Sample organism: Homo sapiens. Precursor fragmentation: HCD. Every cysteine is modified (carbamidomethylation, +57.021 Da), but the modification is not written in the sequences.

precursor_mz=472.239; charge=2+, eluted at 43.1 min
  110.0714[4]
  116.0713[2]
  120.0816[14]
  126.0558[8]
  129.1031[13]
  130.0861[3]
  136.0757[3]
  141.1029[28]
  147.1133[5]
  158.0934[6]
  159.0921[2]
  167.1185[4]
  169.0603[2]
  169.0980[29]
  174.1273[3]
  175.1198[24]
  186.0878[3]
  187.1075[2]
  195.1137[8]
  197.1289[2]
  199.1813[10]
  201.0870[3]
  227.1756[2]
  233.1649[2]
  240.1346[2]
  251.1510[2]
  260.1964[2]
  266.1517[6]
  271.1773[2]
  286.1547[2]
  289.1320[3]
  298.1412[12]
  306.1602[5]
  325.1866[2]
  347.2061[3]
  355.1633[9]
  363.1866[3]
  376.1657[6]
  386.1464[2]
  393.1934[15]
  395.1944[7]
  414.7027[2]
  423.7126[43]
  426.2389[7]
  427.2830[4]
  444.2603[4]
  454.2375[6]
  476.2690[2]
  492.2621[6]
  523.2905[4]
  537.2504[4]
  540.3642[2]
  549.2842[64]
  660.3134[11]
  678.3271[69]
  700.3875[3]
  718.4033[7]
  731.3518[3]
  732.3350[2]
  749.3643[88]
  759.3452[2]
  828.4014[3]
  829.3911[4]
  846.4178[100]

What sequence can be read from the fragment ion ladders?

Neutral mass 942.463 Da (precursor m/z 472.239, 2+).

y-ion series, C-terminus onward, starting at 19.018 (water plus a proton):
y1 175.1198: +156.1020 = R
y2 306.1602: +131.0404 = M
y3 393.1934: +87.0332 = S
y4 492.2621: +99.0687 = V
y5 549.2842: +57.0221 = G
y6 678.3271: +129.0429 = E
y7 749.3643: +71.0372 = A
y8 846.4178: +97.0535 = P
Spacing between the final y ion and MH+: 97.05 = P

Beginning at a proton (1.007), read the b ions from the N-terminus:
b2 195.1137: +194.1064 = possibly P + P
b3 266.1517: +71.0380 = A
b4 395.1944: +129.0427 = E

Spectrum assigned to PPAEGVSMR (calc. 942.459 Da).

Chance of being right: 99%
Peak identities:
846.4178,y8
749.3643,y7
678.3271,y6
549.2842,y5
423.7126,y8^2+
169.0980,int PA
141.1029,int PA-28
175.1198,y1
393.1934,y3
298.1412,int PAE
660.3134,y6-18
355.1633,int PAEG
195.1137,b2
395.1944,b4
376.1657,y3-17
492.2621,y4
266.1517,b3
158.0934,y1-17
306.1602,y2
167.1185,a2
829.3911,y8-17
289.1320,y2-17
731.3518,y7-18
201.0870,int AE
828.4014,y8-18
187.1075,int VS
414.7027,y8-18^2+
732.3350,y7-17